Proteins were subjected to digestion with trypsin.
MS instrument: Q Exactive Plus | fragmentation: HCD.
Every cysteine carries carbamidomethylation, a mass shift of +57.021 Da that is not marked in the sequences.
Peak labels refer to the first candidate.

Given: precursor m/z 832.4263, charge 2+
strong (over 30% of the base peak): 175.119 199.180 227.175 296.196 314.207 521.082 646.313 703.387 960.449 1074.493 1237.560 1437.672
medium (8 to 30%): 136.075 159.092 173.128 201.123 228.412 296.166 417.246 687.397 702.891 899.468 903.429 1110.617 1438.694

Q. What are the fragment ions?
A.
* 175.119 = y1
* 417.246 = y3
* 646.313 = y6
* 903.429 = y8
* 960.449 = y9
* 1074.493 = y10
* 1237.560 = y11
* 1437.672 = y13
* 227.175 = b2
* 314.207 = b3
* 296.196 = b3-H2O
* 199.180 = a2
* 173.128 = LS-CO internal
* 201.123 = LS internal
* 136.075 = Y immonium
* 159.092 = W immonium

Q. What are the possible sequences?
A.
1) LLSLYNGAWGGDIER [very strong]

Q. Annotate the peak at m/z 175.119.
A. It is y1 at m/z 175.119: the last residue (R), charge 1+.

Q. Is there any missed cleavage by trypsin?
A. Zero missed sites.

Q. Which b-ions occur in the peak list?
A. b2 and b3.

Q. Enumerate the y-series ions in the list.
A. y1, y3, y6, y8, y9, y10, y11 and y13.